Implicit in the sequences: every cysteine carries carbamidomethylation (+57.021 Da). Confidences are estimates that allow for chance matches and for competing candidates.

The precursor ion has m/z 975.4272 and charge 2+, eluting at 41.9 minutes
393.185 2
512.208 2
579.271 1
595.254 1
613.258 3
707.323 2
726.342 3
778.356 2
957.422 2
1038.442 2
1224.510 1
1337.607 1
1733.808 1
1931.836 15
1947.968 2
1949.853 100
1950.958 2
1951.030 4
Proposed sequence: ESTGHTLWEMAQWMDK
Confidence: 0.90
Modified residues: none; Elemental formula: C85H124N22O27S2; Theoretical neutral mass: 1948.8448 Da; Error: -2.5 ppm; Share of listed intensity explained: 83%; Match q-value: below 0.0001; Residues the ladder does not order: E1-S2, T3-H5, E9-M10, M14-K16
Peak labels: 1949.853 precursor, 613.258 b6, 726.342 b7, 707.323 y5, 512.208 b5, 393.185 y3, 778.356 y6, 1038.442 y8, 1224.510 y9, 1733.808 y14, 595.254 b6-H2O, 579.271 y4, 1337.607 y10

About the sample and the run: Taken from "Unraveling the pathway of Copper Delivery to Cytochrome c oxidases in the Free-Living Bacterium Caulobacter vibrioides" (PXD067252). Species of origin: Caulobacter vibrioides NA1000. Proteins were digested with trypsin. Recorded on timsTOF Pro.